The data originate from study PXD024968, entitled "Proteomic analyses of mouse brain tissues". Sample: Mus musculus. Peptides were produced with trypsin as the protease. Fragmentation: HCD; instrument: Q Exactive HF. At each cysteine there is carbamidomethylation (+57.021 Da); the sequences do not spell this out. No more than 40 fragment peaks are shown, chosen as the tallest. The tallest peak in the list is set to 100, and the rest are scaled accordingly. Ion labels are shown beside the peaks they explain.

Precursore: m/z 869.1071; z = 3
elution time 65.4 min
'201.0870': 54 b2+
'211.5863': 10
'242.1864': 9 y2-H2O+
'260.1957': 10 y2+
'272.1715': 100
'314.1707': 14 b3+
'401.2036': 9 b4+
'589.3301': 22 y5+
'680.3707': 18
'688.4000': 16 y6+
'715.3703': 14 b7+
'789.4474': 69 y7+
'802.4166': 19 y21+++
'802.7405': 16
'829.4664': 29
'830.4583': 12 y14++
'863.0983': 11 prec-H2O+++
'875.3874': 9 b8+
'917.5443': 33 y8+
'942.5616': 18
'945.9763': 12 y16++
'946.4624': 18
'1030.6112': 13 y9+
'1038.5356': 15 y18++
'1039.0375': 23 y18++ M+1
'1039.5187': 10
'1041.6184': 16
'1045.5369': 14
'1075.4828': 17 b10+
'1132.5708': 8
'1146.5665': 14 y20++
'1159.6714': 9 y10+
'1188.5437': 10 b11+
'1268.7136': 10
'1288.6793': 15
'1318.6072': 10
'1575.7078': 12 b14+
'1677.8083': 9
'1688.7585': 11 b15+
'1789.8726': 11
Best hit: AELSEGKCAELEEELKTVTNNLK
Estimated confidence: 99%
Theoretical neutral mass: 2604.2953 Da
Error: +1.6 ppm
Matched intensity: 58%
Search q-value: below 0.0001
Source protein: Tropomyosin alpha-1 chain (Tpm1, P58771)
Protein positions: 183-205
Precursor neutral mass: 2604.299 Da